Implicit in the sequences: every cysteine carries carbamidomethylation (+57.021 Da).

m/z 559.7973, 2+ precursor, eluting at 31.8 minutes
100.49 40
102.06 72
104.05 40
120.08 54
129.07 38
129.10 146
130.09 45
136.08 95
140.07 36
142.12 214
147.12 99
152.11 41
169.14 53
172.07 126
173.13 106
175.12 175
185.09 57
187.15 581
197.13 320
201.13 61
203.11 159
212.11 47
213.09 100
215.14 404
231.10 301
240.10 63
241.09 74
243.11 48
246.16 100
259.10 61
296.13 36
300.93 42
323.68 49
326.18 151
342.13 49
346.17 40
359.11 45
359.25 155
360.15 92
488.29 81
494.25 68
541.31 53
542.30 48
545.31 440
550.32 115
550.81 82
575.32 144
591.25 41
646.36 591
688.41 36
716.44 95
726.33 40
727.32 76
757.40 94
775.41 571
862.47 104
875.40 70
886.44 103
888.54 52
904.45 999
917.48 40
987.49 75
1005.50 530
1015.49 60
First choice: ITEETGELAR, 99%
PTMs: none
Calculated mass: 1117.5615 Da
Precursor error: +16.6 ppm
Backbone bonds with an ion: 9 of 9
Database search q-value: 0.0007
Order taken from the database: none
Peaks accounted for:
y8+	904.45
y6+	646.36
a2+	187.15
y7+	775.41
y9+	1005.50
y5+	545.31
b2+	215.14
b2-H2O+	197.13
internal TE	231.10
y1+	175.12
internal TE-CO	203.11
y3+	359.25
b3-H2O+	326.18
y8-H2O+	886.44
internal TE-H2O	213.09
y2+	246.16
y7-H2O+	757.40
internal TEE	360.15
y4+	488.29
y9-H2O+	987.49
internal EE-H2O	241.09
imm E	102.06
y9-H2O++	494.25
internal EE	259.10
internal TEE-H2O	342.13
y6++	323.68

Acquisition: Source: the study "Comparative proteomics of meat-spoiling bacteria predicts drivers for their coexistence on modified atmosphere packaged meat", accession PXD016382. Conditions of this sample: material: bacterial cells; medium: meat simulation medium; time: exponential growth phase. The digesting enzyme was trypsin. Spectra from Q Exactive HF-X, fragmentation method HCD.